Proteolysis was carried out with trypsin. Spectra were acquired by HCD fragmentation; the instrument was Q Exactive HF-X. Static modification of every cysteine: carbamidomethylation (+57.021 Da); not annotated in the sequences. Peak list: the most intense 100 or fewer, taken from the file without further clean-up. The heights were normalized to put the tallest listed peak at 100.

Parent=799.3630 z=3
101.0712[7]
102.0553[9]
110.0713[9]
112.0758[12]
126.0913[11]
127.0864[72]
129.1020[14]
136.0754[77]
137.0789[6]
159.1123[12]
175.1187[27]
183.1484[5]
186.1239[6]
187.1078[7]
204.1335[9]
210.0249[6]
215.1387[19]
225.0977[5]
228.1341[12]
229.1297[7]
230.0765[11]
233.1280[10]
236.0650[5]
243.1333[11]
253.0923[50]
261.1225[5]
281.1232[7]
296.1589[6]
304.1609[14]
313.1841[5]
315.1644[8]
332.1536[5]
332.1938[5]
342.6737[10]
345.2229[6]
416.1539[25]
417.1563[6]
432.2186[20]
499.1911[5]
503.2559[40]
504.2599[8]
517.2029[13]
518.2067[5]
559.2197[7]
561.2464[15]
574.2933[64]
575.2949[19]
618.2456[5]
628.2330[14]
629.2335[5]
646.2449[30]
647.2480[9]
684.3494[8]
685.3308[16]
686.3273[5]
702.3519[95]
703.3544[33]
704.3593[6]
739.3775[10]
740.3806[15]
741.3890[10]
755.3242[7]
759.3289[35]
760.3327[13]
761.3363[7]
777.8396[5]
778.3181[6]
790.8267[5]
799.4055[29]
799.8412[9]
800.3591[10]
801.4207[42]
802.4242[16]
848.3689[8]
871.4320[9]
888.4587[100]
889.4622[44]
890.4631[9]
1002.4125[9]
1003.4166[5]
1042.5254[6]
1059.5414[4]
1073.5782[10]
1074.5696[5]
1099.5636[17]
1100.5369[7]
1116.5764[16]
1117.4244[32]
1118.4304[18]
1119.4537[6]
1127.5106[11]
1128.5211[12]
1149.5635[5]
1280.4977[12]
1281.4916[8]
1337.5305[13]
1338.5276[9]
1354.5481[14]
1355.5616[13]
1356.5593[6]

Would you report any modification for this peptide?
Yes. Mods: carbamylation on K12.

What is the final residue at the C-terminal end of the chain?
Arginine, written R.

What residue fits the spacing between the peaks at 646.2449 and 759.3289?
The two peaks differ by 113.0840; this matches leucine or isoleucine (L/I), residue mass 113.0841.

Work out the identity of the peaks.
y1 at 175.1187, y2 at 304.1609, y3 at 432.2186, y4 at 503.2559, y5 at 574.2933, y6 at 702.3519, y7 at 801.4207, y8 at 888.4587, y10 at 1116.5764, b2 at 253.0923, b3 at 416.1539, b4 at 517.2029, b5 at 646.2449, b6 at 759.3289, b8 at 1002.4125, b9++ at 559.2197, b10 at 1280.4977, b11 at 1337.5305, y6-NH3 at 685.3308, y6-H2O++ at 342.6737, y8-NH3 at 871.4320, y9-NH3 at 1042.5254, b4-H2O at 499.1911, b5-H2O at 628.2330, a2 at 225.0977, a5 at 618.2456, int SV-CO at 159.1123, int SV at 187.1078, int EL-CO at 215.1387, int VQ at 228.1341, int GK[Carbamyl] at 229.1297, int ND at 230.0765, int EL at 243.1333, int SVQ at 315.1644, immonium Q at 101.0712, immonium E at 102.0553, immonium H at 110.0713, immonium Y at 136.0754, immonium Y isotope at 137.0789, b3 isotope at 417.1563, y4 isotope at 504.2599, b4 isotope at 518.2067, y5 isotope at 575.2949, b5-H2O isotope at 629.2335, b5 isotope at 647.2480, y6 isotope at 703.3544, y6 2nd isotope at 704.3593, b6 isotope at 760.3327, b6 2nd isotope at 761.3363, y7 isotope at 802.4242, y8 isotope at 889.4622, y8 2nd isotope at 890.4631, b8 isotope at 1003.4166, b10 isotope at 1281.4916, b11 isotope at 1338.5276

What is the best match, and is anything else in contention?
DHYTELENDYGK[Carbamyl]SVQAAQER
Match confidence: fairly confident
Also possible: n/a

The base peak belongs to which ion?
The signal at m/z 888.4587 is annotated y8: the last 8 residues (SVQAAQER), charge 1+.